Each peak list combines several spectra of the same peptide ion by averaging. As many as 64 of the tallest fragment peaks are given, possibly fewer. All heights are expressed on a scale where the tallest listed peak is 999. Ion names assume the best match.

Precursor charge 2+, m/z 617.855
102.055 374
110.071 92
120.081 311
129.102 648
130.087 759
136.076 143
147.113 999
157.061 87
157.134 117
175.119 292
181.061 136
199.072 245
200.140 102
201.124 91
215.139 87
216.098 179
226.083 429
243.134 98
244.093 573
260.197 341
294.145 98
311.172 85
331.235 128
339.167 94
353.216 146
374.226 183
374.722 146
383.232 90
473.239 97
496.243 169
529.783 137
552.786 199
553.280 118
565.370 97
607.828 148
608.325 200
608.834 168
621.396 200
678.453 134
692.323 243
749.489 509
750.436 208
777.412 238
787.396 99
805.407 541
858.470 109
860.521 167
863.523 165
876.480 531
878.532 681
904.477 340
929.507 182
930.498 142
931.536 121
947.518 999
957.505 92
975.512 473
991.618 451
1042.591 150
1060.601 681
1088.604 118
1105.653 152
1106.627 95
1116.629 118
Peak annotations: 147.113 is y1, 260.197 is y2, 331.235 is y3, 878.532 is y8, 991.618 is y9, 1105.653 is y10, 244.093 is b2, 692.323 is b6, 805.407 is b7, 904.477 is b8, 975.512 is b9, 1088.604 is b10, 129.102 is y1-H2O, 130.087 is y1-NH3, 860.521 is y8-H2O, 226.083 is b2-H2O, 339.167 is b3-H2O, 787.396 is b7-H2O, 957.505 is b9-H2O, 102.055 is a1, 216.098 is a2, 777.412 is a7, 876.480 is a8, 947.518 is a9, 1060.601 is a10
Proposed peptide: ENLEALLVALK and a sodium ion in place of a proton (+21.982 Da), position not fixed by the fragments
Match confidence: 0.99
From protein: Large ribosomal subunit protein uL1 (rplA, P0A7L0) | Position in protein: 187-197 | Protein's organism: Escherichia coli

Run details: Taxonomy: Escherichia coli. How were the ions fragmented? By HCD.